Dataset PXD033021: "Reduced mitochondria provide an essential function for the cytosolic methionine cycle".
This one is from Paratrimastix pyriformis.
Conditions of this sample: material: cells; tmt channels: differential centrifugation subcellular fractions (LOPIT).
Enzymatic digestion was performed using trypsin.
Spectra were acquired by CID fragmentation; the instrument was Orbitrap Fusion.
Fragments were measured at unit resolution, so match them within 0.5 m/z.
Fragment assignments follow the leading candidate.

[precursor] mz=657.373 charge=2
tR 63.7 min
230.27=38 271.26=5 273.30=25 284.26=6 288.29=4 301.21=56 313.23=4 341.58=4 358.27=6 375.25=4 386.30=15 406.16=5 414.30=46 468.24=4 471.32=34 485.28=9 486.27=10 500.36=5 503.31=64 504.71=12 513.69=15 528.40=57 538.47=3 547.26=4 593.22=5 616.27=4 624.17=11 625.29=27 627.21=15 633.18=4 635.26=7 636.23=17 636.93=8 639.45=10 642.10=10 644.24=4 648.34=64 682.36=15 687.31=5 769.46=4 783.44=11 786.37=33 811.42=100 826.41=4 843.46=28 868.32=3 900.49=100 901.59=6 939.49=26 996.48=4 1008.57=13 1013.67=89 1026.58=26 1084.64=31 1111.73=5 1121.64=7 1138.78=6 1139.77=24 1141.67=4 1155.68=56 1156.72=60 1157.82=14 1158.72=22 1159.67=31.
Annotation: 288.29 y2; 375.25 y3; 503.31 y4; 786.37 y7; 843.46 y8; 900.49 y9; 1013.67 y10; 301.21 b1; 414.30 b2; 471.32 b3; 528.40 b4; 625.29 b5; 682.36 b6; 811.42 b7; 939.49 b8; 1026.58 b9; 1139.77 b10; 271.26 y2-NH3; 358.27 y3-NH3; 485.28 y4-H2O; 486.27 y4-NH3; 769.46 y7-NH3; 826.41 y8-NH3; 996.48 y10-NH3; 1008.57 b9-H2O; 1121.64 b10-H2O; 273.30 a1; 386.30 a2; 500.36 a4; 783.44 a7; 1111.73 a10; 648.34 precursor-H2O²⁺; 901.59 y9+i
Top candidate: (+229.16)-ALGGPGEQSLR (confident)
Mods: a TMT 6/10/11-plex tag on the N-terminus | Backbone bonds with an ion: 10 of 10 | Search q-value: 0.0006 | Source protein: Tandem-95 repeat protein (PAPYR_5670, A0ABQ8UGV0) | Location: 398-408